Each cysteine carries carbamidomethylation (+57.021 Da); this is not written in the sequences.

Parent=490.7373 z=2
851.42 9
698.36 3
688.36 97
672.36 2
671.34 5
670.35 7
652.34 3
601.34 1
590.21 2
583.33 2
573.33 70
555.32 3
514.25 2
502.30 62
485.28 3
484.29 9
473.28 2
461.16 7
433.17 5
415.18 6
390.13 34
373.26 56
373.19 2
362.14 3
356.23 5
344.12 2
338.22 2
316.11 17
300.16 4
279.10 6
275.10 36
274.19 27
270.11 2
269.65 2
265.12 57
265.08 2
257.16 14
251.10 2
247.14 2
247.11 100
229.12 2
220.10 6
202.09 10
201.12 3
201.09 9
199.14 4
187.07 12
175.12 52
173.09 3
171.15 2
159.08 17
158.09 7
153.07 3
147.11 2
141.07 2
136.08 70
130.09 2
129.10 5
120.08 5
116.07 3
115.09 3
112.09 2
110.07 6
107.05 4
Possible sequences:
* EYDAEVVR - 0.99
Error: -1.0 ppm
Share of listed intensity explained: 78%
Cleavages seen: 7 of 7
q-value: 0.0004
Species: Cupriavidus metallidurans
Precursor neutral mass: 979.460 Da
Order not shown by the fragments: none
Assigned peaks:
851.42 9 <y(7)>
698.36 3 <?>
688.36 97 <y(6)>
672.36 2 <?>
671.34 5 <y(6)-NH3>
670.35 7 <y(6)-H2O>
652.34 3 <?>
601.34 1 <?>
590.21 2 <b(5)-H2O>
583.33 2 <?>
573.33 70 <y(5)>
555.32 3 <y(5)-H2O>
514.25 2 <?>
502.30 62 <y(4)>
485.28 3 <?>
484.29 9 <y(4)-H2O>
473.28 2 <?>
461.16 7 <b(4)-H2O>
433.17 5 <?>
415.18 6 <?>
390.13 34 <b(3)-H2O>
373.26 56 <y(3)>
373.19 2 <?>
362.14 3 <?>
356.23 5 <y(3)-NH3>
344.12 2 <?>
338.22 2 <?>
316.11 17 <int. DAE>
300.16 4 <int. AEV>
279.10 6 <int. YD>
275.10 36 <b(2)-H2O>
274.19 27 <y(2)>
270.11 2 <?>
269.65 2 <?>
265.12 57 <a(2)>
265.08 2 <?>
257.16 14 <y(2)-NH3>
251.10 2 <int. YD-CO>
247.14 2 <?>
247.11 100 <?>
229.12 2 <int. EV>
220.10 6 <?>
202.09 10 <?>
201.12 3 <int. EV-CO>
201.09 9 <int. AE>
199.14 4 <int. VV>
187.07 12 <int. DA>
175.12 52 <y(1)>
173.09 3 <int. AE-CO>
171.15 2 <int. VV-CO>
159.08 17 <int. DA-CO>
158.09 7 <y(1)-NH3>
153.07 3 <?>
147.11 2 <?>
141.07 2 <?>
136.08 70 <immonium Y>
130.09 2 <?>
129.10 5 <?>
120.08 5 <?>
116.07 3 <?>
115.09 3 <?>
112.09 2 <immonium R-NH3>
110.07 6 <?>
107.05 4 <?>

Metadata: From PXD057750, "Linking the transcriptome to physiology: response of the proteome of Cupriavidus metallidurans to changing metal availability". Derived from Cupriavidus metallidurans CH34. Recorded for this sample: medium: Tris-buffered mineral salt medium with sodium gluconate. Digestion of the proteins employed trypsin. Fragmentation was carried out by HCD, with Orbitrap Exploris 480 as the instrument.